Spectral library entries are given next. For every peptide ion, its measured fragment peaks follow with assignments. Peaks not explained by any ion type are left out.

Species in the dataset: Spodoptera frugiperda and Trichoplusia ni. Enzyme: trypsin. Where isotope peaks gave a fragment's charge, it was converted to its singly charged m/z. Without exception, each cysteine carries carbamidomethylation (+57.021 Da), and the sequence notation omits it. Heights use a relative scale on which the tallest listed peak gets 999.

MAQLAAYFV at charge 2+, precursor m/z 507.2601
120.081:999 (immonium F)
136.076:284 (immonium Y)
265.156:369 (y2)
331.143:77 (b3)
498.242:52 (b5-NH3)
515.262:47 (b5)
586.303:174 (b6)
749.372:68 (b7)
811.446:44 (y7)
Estimated confidence: very strong